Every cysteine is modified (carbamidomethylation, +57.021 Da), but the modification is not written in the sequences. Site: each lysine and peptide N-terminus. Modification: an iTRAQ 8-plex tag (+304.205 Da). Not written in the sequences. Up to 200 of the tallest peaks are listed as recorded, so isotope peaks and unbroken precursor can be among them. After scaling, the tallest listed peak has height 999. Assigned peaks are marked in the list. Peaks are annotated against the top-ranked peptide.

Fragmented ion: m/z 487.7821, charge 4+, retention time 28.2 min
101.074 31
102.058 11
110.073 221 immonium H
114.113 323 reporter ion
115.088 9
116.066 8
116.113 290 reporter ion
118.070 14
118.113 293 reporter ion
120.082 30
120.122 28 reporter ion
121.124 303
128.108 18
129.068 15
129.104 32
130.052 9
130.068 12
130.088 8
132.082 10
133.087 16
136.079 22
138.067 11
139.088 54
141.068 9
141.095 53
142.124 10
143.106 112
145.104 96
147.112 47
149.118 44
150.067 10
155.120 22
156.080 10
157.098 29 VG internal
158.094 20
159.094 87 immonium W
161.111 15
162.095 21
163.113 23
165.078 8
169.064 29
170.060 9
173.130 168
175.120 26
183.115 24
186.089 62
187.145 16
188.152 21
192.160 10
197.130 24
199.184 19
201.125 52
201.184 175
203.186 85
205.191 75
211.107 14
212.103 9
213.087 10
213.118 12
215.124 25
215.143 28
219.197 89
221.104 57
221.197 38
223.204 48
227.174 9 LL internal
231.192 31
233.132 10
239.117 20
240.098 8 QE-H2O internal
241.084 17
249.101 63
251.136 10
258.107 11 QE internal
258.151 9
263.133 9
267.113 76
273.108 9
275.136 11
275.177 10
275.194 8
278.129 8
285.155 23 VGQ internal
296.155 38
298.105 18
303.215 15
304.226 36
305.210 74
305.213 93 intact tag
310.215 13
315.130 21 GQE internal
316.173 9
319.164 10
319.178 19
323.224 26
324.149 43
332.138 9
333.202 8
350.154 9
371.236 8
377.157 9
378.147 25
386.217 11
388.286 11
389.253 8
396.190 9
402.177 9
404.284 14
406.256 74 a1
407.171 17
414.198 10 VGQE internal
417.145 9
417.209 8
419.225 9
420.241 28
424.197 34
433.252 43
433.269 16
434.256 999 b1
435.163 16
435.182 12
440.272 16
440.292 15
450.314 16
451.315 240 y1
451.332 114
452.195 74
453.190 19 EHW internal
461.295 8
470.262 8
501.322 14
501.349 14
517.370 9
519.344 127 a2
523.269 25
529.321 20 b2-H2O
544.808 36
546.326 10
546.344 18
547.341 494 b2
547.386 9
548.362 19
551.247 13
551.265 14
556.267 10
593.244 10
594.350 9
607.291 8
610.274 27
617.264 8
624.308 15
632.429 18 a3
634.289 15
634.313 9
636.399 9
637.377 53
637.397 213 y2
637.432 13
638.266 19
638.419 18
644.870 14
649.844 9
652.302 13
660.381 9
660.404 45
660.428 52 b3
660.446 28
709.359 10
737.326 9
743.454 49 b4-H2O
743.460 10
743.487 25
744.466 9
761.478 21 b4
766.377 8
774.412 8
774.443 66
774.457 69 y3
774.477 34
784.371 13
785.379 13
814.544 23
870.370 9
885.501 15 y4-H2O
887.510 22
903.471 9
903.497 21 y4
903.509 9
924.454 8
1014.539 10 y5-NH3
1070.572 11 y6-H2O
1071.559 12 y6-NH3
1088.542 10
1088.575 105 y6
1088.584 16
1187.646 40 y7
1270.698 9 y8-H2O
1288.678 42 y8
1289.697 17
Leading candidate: ELLTVGQEHWK [99%]
Modifications: only the fixed ones; Theoretical neutral mass: 1947.1039 Da; Error: -2.4 ppm; Protein: Sorting nexin (SNX9, A0ABI7XMS9); Species: Felis catus; Neutral mass: 1947.099 Da

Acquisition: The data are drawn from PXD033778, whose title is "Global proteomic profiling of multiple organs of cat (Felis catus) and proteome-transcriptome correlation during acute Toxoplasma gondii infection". Biological source: Felis catus. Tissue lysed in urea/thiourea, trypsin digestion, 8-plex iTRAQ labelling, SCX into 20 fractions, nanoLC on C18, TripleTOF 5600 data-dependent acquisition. Digested with trypsin. These spectra were measured on TripleTOF 5600.